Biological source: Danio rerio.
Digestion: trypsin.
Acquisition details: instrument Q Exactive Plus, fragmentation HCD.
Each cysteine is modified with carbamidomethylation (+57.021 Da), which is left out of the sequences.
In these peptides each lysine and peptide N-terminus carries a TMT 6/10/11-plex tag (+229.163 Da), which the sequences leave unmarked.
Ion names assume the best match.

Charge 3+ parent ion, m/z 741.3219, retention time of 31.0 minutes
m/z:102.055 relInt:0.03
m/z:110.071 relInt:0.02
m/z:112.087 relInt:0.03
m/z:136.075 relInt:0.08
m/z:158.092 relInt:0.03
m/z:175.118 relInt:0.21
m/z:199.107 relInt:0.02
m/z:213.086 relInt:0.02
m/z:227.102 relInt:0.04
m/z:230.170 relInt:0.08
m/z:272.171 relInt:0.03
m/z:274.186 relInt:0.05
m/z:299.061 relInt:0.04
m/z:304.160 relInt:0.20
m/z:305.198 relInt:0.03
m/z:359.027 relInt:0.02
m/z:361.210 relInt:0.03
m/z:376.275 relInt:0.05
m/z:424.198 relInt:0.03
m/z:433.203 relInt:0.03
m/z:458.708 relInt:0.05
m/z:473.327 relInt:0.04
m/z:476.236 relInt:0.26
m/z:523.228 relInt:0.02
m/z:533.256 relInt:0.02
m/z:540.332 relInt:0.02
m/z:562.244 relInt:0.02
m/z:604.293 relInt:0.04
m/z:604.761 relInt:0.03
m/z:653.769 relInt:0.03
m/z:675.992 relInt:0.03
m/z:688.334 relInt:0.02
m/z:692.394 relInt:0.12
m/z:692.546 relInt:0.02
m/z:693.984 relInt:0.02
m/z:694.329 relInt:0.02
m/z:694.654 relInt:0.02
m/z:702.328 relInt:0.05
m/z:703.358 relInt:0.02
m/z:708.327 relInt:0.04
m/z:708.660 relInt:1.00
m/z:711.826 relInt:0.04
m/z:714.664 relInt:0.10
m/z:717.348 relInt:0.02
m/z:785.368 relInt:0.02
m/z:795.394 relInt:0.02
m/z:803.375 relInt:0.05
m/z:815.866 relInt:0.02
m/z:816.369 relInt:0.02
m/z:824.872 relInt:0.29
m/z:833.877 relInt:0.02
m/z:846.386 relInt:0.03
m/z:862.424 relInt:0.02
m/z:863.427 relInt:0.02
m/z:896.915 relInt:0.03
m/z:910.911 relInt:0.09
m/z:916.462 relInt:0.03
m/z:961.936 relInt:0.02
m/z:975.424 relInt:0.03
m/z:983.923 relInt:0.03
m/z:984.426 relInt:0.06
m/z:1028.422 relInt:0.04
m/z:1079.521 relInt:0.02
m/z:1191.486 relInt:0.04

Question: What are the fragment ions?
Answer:
| m/z | ion |
|---|---|
| 175.12 | y1 |
| 304.16 | y2 |
| 433.20 | y3 |
| 562.24 | y4 |
| 424.20 | y6^2 |
| 361.21 | b1 |
| 476.24 | b2 |
| 702.33 | b4 |
| 803.38 | b5 |
| 916.46 | b6 |
| 1079.52 | b7 |
| 158.09 | y1-NH3 |
| 458.71 | y7-H3PO4^2 |
| 523.23 | y8-H3PO4^2 |
| 604.76 | y9-H3PO4^2 |
| 711.83 | y11-H3PO4^2 |
| 824.87 | y13-H3PO4^2 |
| 785.37 | b5-H2O |
| 717.35 | b10-H3PO4^2 |
| 846.39 | b12-H3PO4^2 |
| 910.91 | b13-H3PO4^2 |
| 975.42 | b14-H3PO4^2 |
| 708.66 | precursor-H3PO4^3 |
| 199.11 | internal PE-CO |
| 213.09 | internal DP |
| 227.10 | internal PE |
| 604.29 | internal PETLY |
| 102.06 | E immonium |
| 112.09 | R-NH3 immonium |
| 136.08 | Y immonium |
| 230.17 | tag ion |

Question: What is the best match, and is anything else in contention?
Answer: MDPETLYES[+79.9663]REEEER (0.99)

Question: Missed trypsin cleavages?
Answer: The sequence shows 1: after R10.